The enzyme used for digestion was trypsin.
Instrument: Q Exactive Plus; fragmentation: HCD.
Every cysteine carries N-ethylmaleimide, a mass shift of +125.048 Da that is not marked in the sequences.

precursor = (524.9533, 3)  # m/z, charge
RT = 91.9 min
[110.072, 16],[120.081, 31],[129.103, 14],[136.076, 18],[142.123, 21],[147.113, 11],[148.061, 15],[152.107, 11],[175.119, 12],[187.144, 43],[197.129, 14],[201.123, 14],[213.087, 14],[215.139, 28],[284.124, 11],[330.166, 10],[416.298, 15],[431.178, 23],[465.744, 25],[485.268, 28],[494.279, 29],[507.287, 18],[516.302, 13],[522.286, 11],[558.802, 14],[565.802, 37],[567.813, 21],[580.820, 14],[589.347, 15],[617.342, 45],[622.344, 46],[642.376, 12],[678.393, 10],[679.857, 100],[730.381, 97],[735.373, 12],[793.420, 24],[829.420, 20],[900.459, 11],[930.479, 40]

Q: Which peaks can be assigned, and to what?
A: 175.119 is y1 +R; 416.298 is y3 +KL; 678.393 is y5 +FD; 793.420 is y6 +D; 930.479 is y7 +H; 465.744 is y7^2; 522.286 is y8^2 +I; 565.802 is y9^2 +S; 622.344 is y10^2 +L; 679.857 is y11^2 +D; 730.381 is y12^2 +T; 215.139 is b2 +LT; 330.166 is b3 +D; 197.129 is b2-18; 187.144 is a2; 201.123 is int(LS); 110.072 is immonium H; 120.081 is immonium F

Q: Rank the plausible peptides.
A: LTDLSIHDFDKLR, 0.99